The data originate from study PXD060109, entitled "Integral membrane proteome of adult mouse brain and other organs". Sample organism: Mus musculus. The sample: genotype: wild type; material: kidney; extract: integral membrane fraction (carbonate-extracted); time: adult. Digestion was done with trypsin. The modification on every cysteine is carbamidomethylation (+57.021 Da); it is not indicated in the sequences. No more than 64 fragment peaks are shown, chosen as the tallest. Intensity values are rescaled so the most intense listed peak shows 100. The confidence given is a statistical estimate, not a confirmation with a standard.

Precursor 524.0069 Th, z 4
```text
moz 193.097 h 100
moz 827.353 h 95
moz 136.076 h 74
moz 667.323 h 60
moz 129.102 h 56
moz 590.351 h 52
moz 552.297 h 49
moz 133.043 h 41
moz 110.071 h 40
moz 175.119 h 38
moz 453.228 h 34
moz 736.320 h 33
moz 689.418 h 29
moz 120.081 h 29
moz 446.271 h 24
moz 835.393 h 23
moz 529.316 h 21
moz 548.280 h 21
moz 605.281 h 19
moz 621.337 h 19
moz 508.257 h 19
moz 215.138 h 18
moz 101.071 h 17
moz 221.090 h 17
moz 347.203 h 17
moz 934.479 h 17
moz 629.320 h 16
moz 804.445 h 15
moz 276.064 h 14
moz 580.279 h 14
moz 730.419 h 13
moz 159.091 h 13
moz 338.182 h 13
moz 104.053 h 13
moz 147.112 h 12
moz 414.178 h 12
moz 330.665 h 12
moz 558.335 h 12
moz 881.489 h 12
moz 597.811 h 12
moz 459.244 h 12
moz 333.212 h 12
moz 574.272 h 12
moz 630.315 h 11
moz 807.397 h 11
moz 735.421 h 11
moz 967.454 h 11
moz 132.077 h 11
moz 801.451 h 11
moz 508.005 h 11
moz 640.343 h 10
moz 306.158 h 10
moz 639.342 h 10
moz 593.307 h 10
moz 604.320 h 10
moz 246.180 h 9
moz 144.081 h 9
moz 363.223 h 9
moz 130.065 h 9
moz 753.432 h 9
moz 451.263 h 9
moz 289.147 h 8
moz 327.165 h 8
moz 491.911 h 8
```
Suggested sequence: DRFWMVVKEDGHM[+15.9949]VTAR, probability 99%
Mods: oxidation on M13
Formula: C91H141N27O26S2
Precursor error: +0.1 ppm
Measured neutral mass: 2091.998 Da
Order not fixed by the main ion series: D1-W4, K8-H12, T15-A16
Fragment matches:
- 175.119: y1
- 347.203: y3
- 446.271: y4
- 593.307: y5
- 580.279: y10^2
- 605.281: b4
- 736.320: b5
- 835.393: b6
- 967.454: y9-CH4SO
- 548.280: y10-CH4SO^2
- 807.397: a6
- 508.005: precursor-CH4SO^4
- 104.053: imm(M)
- 110.071: imm(H)
- 120.081: imm(F)
- 159.091: imm(W)
- 508.257: precursor-CH4SO^4 13C
Probable second peptide in the scan: GYCDVFMR, charge 2, m/z 524.22; its peaks: b2 221.090, y2 306.158, y3 453.228, y4 552.297, y5 667.323, y6 827.353